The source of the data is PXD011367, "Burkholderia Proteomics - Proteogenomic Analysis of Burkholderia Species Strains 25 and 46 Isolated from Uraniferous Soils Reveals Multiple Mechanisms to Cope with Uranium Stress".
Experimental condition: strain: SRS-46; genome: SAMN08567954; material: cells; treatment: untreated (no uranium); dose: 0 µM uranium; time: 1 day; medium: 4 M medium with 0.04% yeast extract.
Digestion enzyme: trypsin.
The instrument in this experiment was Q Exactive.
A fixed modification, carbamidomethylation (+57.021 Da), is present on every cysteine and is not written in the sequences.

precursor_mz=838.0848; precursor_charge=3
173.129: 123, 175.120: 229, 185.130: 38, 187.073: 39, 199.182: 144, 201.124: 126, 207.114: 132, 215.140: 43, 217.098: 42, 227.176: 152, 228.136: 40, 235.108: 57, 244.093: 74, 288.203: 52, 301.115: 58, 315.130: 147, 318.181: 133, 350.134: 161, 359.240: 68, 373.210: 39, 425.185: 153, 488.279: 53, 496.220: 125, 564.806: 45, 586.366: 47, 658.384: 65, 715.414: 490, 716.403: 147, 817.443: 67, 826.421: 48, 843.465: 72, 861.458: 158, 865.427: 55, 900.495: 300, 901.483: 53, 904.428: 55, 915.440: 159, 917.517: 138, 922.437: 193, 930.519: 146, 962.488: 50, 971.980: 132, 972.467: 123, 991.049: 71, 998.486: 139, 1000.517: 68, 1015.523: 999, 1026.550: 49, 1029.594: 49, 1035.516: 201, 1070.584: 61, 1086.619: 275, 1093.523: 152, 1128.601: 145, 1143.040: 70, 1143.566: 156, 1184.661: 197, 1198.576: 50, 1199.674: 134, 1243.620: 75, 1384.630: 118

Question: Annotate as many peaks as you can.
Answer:
175.120	y1
185.130	int AI
187.073	int AD
207.114	int YA-CO
215.140	int IT
228.136	int GGL
235.108	int YA
288.203	y2
301.115	int DGQ
318.181	b3
350.134	int YAD
359.240	y3
488.279	y4
564.806	y11²⁺
658.384	y6
715.414	y7
843.465	y8
865.427	b8
900.495	y9
904.428	b9-H2O
922.437	b9
998.486	y10-NH3
1015.523	y10
1035.516	b10
1128.601	y11
1198.576	b11
1243.620	y12
1384.630	b13

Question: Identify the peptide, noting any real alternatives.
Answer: IGFITDMSGLYADIDGQGGLEAIR
Certainty: very strong

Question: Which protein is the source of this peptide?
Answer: Branched-chain amino acid ABC transporter, periplasmic branched-chain amino acid-binding protein (DM43_5982, A0AA88Z7J6, Burkholderia cepacia), residues 31 to 54; number of other genes with the same peptide: 11.

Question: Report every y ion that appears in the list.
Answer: y1, y2, y3, y4, y6, y7, y8, y9, y10, y11 and y12.

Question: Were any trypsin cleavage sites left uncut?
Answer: The peptide contains none.